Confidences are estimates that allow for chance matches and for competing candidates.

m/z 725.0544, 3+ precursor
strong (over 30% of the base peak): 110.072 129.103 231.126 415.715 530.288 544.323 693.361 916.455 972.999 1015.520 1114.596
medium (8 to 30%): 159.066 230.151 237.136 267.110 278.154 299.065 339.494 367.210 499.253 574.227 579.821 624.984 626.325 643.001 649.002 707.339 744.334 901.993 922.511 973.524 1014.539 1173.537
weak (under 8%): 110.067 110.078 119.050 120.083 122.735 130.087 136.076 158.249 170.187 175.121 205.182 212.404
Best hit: TKHELEALHVVN(deam)QEALNAR, low, 55%; else TKHELEALHVVNQ(deam)EALNAR, very low, 35%
The site of the modification is ambiguous.
Source protein: Outer dynein arm-docking complex subunit 3 (ODAD3, A5D8V7) | Protein's organism: Homo sapiens | Observed mass: 2172.141 Da
Fragment matches (best match):
1015.52 y9
916.46 y8
110.07 imm. H
1114.60 y10
530.29 b9(2+)
544.32 y5
922.51 b8
579.82 b10(2+)
626.33 y11(2+)
267.11 int HE
230.15 b2
367.21 b3
237.14 int HV
499.25 y9-18(2+)
175.12 y1

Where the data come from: This sample is of Homo sapiens origin. Proteolysis: trypsin. Fragmentation type: HCD.